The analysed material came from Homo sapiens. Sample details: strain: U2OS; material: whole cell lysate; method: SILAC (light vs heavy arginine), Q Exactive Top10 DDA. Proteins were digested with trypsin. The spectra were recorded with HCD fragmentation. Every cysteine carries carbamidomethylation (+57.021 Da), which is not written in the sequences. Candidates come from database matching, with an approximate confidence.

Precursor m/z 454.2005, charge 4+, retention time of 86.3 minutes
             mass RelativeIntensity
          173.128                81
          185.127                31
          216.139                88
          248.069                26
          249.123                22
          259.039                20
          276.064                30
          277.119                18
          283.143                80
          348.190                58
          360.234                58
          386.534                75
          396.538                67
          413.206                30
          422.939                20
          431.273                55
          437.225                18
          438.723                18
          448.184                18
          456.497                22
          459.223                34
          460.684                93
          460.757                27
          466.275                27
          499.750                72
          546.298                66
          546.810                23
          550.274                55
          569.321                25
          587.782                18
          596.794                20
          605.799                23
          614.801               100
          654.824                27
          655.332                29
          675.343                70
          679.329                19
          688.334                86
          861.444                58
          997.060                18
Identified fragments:
ion	m/z
y3	360.23
y4	431.27
y4 2+	216.14
y5	546.30
y6	675.34
y8	861.44
y9 2+	499.75
y10 2+	550.27
y11 2+	614.80
y12 2+	688.33
y12 3+	459.22
b2	276.06
y11-H2O 2+	605.80
y12-H2O 2+	679.33
a2	248.07
internal FE-CO	249.12
internal FE	277.12
Candidate peptides: {"DCYFETHSVEDAGRK": "99%"}
PTMs: only the fixed ones | Formula: C76H112N22O28S | Mass error: -0.5 ppm | Intensity explained: 51% | Bond coverage: 10 of 14 | Protein match: Tetratricopeptide repeat protein 5 (TTC5, Q8N0Z6) | Location: 28-42 | Organism: Homo sapiens | Residues the ladder does not order: D1-C2, S8-V9, G13-K15